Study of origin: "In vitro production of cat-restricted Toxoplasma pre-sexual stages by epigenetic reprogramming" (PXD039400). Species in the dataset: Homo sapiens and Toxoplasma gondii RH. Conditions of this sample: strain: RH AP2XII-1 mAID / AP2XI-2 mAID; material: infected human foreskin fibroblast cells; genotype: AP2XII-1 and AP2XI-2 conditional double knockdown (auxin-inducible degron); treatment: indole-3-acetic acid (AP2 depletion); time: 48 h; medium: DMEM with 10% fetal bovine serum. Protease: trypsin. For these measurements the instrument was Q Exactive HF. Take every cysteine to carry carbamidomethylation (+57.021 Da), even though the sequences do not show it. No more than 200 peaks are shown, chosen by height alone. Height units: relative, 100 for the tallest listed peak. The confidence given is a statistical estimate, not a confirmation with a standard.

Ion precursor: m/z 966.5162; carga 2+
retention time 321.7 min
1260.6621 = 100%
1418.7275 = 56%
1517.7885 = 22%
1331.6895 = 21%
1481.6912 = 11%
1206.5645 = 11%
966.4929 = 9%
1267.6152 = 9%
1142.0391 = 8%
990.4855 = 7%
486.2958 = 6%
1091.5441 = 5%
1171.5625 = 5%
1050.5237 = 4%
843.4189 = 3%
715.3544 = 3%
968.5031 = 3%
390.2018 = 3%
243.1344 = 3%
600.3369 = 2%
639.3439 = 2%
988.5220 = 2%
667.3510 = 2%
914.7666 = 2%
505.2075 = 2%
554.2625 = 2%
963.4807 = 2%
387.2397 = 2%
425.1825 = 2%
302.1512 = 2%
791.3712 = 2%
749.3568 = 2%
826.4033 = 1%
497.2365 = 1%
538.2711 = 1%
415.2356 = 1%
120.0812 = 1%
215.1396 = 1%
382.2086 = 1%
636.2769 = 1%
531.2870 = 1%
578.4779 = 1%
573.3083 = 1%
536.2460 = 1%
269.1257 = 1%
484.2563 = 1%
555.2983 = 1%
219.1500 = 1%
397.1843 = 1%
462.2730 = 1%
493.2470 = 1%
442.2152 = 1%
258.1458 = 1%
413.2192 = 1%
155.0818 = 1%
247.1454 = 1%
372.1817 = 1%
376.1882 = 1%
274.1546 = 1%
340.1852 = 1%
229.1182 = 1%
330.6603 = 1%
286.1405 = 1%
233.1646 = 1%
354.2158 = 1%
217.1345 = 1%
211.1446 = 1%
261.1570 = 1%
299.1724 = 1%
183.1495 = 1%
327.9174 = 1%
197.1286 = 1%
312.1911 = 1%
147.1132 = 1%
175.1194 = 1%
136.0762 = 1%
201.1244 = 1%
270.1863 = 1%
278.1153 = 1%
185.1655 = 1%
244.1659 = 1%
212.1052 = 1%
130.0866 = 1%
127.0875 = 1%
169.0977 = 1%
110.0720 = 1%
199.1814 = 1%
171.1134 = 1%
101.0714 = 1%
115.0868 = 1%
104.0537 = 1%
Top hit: GPFLVSAPLSTIINW(+31.99)ER
Chance of being right: 0.85
Close rivals: something else, probability 0.15
Chemical formula: C89H138N22O26
Cleavages seen: 11 of 16
Fragment assignments: imm(F) at 120.0812 | a2 at 127.0875 | b2 at 155.0818 | internal AP at 169.0977 | y1 at 175.1194 | internal PL-CO at 183.1495 | internal TI-H2O at 197.1286 | internal LS at 201.1244 | internal PL at 211.1446 | internal TI at 215.1396 | internal VSA at 258.1458 | a3 at 274.1546 | b3 at 302.1512 | a4 at 387.2397 | b4 at 415.2356 | y3-NH3 at 505.2075 | y9-H2O²⁺ at 573.3083 | y4 at 636.2769 | y5 at 749.3568 | y7 at 963.4807 | y8 at 1050.5237 | y10 at 1260.6621 | y11 at 1331.6895 | y12 at 1418.7275 | y13 at 1517.7885